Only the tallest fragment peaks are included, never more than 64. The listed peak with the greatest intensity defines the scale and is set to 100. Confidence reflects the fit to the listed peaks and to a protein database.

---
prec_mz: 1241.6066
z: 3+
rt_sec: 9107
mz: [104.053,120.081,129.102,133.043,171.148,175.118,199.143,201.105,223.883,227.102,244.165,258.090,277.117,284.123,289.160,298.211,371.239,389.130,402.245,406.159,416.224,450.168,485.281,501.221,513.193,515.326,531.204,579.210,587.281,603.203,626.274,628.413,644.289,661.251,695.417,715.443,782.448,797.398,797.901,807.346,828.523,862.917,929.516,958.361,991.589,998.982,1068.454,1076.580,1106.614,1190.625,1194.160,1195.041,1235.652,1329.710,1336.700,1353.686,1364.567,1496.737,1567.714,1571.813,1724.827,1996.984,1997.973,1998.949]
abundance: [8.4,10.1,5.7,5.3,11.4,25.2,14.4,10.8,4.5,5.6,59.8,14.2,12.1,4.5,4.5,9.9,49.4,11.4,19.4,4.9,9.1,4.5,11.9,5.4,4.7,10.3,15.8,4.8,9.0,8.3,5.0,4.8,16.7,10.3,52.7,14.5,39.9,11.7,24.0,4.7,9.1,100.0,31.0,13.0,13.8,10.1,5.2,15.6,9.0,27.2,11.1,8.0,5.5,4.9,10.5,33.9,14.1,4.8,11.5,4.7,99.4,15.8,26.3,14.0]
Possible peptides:
- STTGHC[Carbamidomethyl]VHMRGLPYKATENDIYNFFSPLNPVR with an M+1 precursor (confidence 0.90)
Modified residues: carbamidomethylation on C6
Explained intensity: 34%
Protein match: Heterogeneous nuclear ribonucleoprotein F (HNRNPF, P52597)
Protein positions: 285-316
Protein's organism: Homo sapiens
Order taken from the database: S1-K15, A16-I21, P27-L28, P30-V31
Annotated peaks:
695.417 y6
371.239 y3
782.448 y7
1353.686 y11
929.516 y8
1190.625 y10
1997.973 y17 isotope
175.118 y1
1996.984 y17
1076.580 y9
485.281 y4
120.081 imm(F)
998.982 y17++
104.053 imm(M)
133.043 imm(C(cam))

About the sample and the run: The sample originates from Homo sapiens. Recorded for this sample: method: strong cation exchange fractionation; extract: strong cation exchange peptide fraction; fraction: SCX fraction X. How were the ions fragmented? By HCD.